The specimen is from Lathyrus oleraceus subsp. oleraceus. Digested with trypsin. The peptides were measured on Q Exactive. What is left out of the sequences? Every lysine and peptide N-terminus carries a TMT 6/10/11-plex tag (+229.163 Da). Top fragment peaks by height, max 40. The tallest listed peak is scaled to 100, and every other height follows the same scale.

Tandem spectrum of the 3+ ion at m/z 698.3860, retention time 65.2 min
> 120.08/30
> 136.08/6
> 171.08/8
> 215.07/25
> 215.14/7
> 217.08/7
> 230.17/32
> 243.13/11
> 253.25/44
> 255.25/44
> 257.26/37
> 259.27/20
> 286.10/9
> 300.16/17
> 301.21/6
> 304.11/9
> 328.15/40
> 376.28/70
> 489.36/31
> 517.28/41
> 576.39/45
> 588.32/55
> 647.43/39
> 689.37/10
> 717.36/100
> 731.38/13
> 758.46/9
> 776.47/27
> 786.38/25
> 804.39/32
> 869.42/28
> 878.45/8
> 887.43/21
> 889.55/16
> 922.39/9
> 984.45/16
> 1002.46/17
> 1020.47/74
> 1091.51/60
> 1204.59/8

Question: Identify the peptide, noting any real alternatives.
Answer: ATDAESTDAILEASLK
Estimated probability: 0.99
Could also be: none

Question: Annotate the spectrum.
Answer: 717.36 -> b5 | 1020.47 -> b8 | 376.28 -> y1 | 1091.51 -> b9 | 588.32 -> b4 | 576.39 -> y3 | 517.28 -> b3 | 647.43 -> y4 | 804.39 -> b6 | 230.17 -> intact tag | 489.36 -> y2 | 776.47 -> y5 | 786.38 -> b6-H2O | 887.43 -> b7-H2O | 300.16 -> int. DAI | 1002.46 -> b8-H2O | 889.55 -> y6 | 243.13 -> int. LE | 689.37 -> a5 | 304.11 -> int. STD | 286.10 -> int. STD-H2O | 758.46 -> y5-H2O | 1204.59 -> b10 | 215.14 -> int. LE-CO | 217.08 -> int. TD | 301.21 -> b1

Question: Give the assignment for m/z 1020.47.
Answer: m/z 1020.47: b8, the first 8 residues (ATDAESTD), charge 1+.

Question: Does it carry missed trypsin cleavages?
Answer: Missed sites: 0.

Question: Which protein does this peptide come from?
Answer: Pyruvate kinase (KIW84_011328, A0A9D4YNY4, Pisum sativum), residues 463 to 478.

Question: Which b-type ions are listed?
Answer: b1, b3, b4, b5, b6, b8, b9 and b10.